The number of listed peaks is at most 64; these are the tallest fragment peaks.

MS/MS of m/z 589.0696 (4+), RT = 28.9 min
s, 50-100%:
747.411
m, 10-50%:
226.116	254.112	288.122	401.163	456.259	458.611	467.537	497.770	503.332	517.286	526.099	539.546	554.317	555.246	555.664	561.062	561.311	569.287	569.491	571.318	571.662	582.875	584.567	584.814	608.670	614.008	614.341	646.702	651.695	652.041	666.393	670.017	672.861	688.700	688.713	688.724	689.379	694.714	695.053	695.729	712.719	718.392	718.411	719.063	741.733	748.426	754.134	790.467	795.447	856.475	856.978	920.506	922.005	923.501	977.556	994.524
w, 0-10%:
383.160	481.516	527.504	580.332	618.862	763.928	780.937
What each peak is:
mz,ion
503.332,y4
666.393,y5
795.447,y6
923.501,y7
994.524,y8
497.770,y8++
554.317,y9++
763.928,y12++
856.475,y14++
571.318,y14+++
920.506,y15++
614.008,y15+++
651.695,y16+++
694.714,y17+++
718.392,y18+++
747.411,y19+++
401.163,b4
254.112,b3-H2O
383.160,b4-H2O
584.567,precursor-H2O++++
584.814,precursor-NH3++++
614.341,y15+++ isotope
695.053,y17+++ isotope
856.978,y14++ isotope
Best candidate: (+42.01)-ASAELQGKYQKLAQEYSKLR
Posterior probability: 0.99
Next best: none found
Modifications: acetylation on the N-terminus
Elemental formula: C104H169N29O33
Calculated monoisotopic mass: 2352.2438 Da
Error: +2.3 ppm
Explained intensity: 51%
Backbone bonds with an ion: 13 of 19
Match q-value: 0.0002
Protein match: Protein phosphatase 1 regulatory subunit 21 (Ppp1r21, Q3TDD9)
Residues: 2-21
Taxon: Mus musculus

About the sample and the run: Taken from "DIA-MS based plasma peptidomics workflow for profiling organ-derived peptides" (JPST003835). Sample species: Mus musculus. The study builds a DIA-MS peptidomics workflow for mouse plasma, using organ-derived peptides to make empirical spectral libraries. Peptide extracts from plasma and eleven organs were acquired by DDA and DIA, used to build libraries, and then applied to plasma DIA data. Sample conditions: material: kidney; extract: endogenous peptide extract. Keep in mind that nobody digested this sample with a protease before measuring it. Instrument for these spectra: timsTOF HT.